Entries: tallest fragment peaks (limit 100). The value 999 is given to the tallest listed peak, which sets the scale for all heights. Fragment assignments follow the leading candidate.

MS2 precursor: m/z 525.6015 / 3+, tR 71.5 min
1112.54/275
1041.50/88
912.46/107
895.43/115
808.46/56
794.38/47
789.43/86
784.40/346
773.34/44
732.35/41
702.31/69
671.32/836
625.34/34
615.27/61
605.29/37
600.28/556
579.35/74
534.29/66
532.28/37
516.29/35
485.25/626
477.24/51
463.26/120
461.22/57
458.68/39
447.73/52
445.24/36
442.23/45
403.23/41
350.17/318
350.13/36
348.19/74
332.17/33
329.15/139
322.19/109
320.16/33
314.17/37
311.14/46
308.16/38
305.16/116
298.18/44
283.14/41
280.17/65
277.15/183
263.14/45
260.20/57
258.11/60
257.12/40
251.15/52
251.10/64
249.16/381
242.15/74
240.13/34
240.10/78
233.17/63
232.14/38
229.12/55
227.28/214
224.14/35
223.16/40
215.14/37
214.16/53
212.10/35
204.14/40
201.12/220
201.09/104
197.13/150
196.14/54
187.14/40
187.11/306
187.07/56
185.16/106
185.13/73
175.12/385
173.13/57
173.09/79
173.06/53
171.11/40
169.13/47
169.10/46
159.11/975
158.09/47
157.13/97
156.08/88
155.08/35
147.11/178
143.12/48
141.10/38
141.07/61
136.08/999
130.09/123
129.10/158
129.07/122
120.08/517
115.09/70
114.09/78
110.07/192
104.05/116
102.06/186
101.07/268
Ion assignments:
  101.07 immonium Q
  102.06 immonium E
  120.08 immonium F
  136.08 immonium Y
  157.13 int. IA-CO
  158.09 y1-NH3+
  159.11 a2+
  169.10 b2-H2O+
  173.09 int. AE-CO
  175.12 y1+
  185.13 int. IA
  187.07 int. AD
  187.11 b2+
  201.09 int. AE
  214.16 int. QL-CO
  240.10 int. EQ-H2O
  242.15 int. QL
  249.16 int. YI-CO
  258.11 int. EQ
  263.14 int. VY
  277.15 int. YI
  283.14 int. YF-CO
  305.16 y2-NH3+
  311.14 int. YF
  314.17 int. IAE
  322.19 y2+
  329.15 int. AEQ
  348.19 int. YIA
  350.13 int. ADY
  350.17 b3+
  442.23 int. IAEQ
  445.24 b4-H2O+
  447.73 y7-H2O++
  463.26 b4+
  477.24 int. YIAE
  485.25 y3+
  534.29 b5+
  600.28 y4+
  671.32 y5+
  784.40 y6+
  895.43 y7-NH3+
  912.46 y7+
  1041.50 y8+
  1112.54 y9+
Possible sequences:
- SVYIAEQLADYFR: 0.99
Mods: none | Elemental formula: C73H107N17O22 | Theoretical neutral mass: 1573.7777 Da | Precursor error: +3.2 ppm | Bond coverage: 11 of 12 | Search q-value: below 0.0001 | Precursor neutral mass: 1573.783 Da | Residues whose order the peaks leave open: S1-V2

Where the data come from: Proteins were subjected to digestion with trypsin. The method of fragmentation was HCD.